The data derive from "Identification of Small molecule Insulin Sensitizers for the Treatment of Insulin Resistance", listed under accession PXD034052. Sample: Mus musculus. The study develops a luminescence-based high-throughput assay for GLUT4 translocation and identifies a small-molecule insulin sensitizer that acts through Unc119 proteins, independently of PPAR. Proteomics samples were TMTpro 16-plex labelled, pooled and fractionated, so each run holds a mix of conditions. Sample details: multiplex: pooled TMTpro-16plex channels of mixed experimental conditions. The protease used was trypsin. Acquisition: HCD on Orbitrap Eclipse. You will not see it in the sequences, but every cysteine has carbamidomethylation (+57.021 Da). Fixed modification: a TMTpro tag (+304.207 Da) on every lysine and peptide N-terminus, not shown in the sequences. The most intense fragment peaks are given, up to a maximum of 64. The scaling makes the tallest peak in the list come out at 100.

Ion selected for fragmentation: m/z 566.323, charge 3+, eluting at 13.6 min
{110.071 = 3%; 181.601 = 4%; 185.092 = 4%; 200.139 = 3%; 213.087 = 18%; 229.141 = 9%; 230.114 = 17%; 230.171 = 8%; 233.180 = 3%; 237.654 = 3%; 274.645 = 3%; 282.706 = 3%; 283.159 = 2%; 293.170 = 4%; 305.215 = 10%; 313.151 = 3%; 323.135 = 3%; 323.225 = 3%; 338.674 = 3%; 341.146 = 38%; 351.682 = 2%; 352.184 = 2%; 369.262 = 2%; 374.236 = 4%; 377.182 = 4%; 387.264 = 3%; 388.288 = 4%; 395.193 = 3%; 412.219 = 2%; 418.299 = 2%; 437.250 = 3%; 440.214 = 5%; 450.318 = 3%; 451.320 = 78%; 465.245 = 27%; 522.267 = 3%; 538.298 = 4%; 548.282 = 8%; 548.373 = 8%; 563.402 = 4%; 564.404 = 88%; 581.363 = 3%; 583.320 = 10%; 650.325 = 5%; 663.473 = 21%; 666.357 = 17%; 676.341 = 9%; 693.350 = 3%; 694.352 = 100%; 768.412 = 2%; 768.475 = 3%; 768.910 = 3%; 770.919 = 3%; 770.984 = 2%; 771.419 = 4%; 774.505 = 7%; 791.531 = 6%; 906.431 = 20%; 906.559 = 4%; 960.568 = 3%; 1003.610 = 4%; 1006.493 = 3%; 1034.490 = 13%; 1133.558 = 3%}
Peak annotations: 694.35 is b3, 564.40 is y2, 451.32 is y1, 341.15 is int QPD, 465.25 is b1, 663.47 is y3, 906.43 is b5, 213.09 is int PD, 666.36 is a3, 230.11 is int TQ, 1034.49 is b6, 305.22 is cleaved tag, 676.34 is b3-H2O, 548.28 is b2-H2O, 774.51 is y4-NH3, 791.53 is y4, 440.21 is int PDQV, 538.30 is a2, 1003.61 is y6, 906.56 is y5, 185.09 is int PD-CO, 437.25 is a1, 282.71 is y2^2, 1133.56 is b7, 1006.49 is a6
Proposed peptide: CTQPDQVIK
Estimated confidence: secure, 99%
PTMs: only the fixed ones
Calculated monoisotopic mass: 1695.9475 Da
Intensity explained: 79%
Bond coverage: 7 of 8
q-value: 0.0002
Protein match: WD repeat-containing protein 48 (Wdr48, Q8BH57)
Protein's organism: Mus musculus
Observed mass: 1695.947 Da
Residues the ladder does not order: T2-Q3